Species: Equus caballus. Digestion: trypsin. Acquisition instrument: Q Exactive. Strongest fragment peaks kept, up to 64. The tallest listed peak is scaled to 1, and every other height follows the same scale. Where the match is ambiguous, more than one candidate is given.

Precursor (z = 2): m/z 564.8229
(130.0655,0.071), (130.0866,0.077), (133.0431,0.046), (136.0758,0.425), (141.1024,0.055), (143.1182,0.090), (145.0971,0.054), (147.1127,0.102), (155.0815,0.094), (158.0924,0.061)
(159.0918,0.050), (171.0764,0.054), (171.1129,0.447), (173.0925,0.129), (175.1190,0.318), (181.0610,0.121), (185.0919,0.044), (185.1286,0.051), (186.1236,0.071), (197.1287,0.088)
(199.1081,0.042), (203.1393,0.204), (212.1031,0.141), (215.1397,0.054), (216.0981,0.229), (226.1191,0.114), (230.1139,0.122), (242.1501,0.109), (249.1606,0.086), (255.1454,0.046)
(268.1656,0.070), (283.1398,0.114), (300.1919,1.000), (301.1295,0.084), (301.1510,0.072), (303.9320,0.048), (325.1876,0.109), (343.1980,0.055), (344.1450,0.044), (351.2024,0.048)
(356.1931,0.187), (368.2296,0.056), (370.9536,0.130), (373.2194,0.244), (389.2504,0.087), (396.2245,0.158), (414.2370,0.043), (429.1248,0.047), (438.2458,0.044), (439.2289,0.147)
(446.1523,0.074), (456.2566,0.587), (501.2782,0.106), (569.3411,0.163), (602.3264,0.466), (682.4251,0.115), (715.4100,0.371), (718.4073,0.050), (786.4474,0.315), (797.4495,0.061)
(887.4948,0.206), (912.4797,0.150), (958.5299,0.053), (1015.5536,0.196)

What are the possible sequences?
1. LGATALTQPTR: confident

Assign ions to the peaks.
175.1190  y1
373.2194  y3
501.2782  y4
602.3264  y5
715.4100  y6
786.4474  y7
887.4948  y8
958.5299  y9
1015.5536  y10
171.1129  b2
242.1501  b3
343.1980  b4
414.2370  b5
158.0924  y1-NH3
356.1931  y3-NH3
325.1876  b4-H2O
396.2245  b5-H2O
143.1182  a2
212.1031  int. GAT-H2O
230.1139  int. GAT
301.1510  int. GATA

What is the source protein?
Collagen alpha-1(XVI) chain (COL16A1, A0A9L0REK1), residues 101 to 111.

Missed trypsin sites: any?
There are none.

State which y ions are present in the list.
y1, y3, y4, y5, y6, y7, y8, y9 and y10.